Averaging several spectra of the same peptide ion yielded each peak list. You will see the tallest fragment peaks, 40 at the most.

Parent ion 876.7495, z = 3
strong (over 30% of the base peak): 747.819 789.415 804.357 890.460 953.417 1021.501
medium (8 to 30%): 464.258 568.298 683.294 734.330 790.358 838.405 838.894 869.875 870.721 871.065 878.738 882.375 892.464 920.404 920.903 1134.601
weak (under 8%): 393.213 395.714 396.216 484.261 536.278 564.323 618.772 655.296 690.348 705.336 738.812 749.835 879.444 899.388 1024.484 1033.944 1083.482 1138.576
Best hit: SWVEHGWAPWEEIMTPEVAFAR
Reliability: 0.90
Calculated mass: 2627.2267 Da; Bond coverage: 10 of 21; Order not shown by the fragments: S1-W7, P9-W10, P16-V18, F20-R22
Ions assigned: 393.213 -> y3, 464.258 -> y4, 618.772 -> b10 2+, 655.296 -> int. PWEEI, 683.294 -> b11 2+, 738.812 -> b12-H2O 2+, 747.819 -> b12 2+, 789.415 -> y7, 804.357 -> b13 2+, 838.405 -> y14 2+, 838.894 -> y14 2+ 13C, 869.875 -> b14 2+, 870.721 -> parent-H2O 3+, 871.065 -> parent-NH3 3+, 882.375 -> b7, 890.460 -> y8, 920.404 -> b15 2+, 920.903 -> b15 2+ 13C, 953.417 -> b8, 1021.501 -> y9, 1134.601 -> y10

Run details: Material from Zea mays was analysed. Fragmentation type: CID.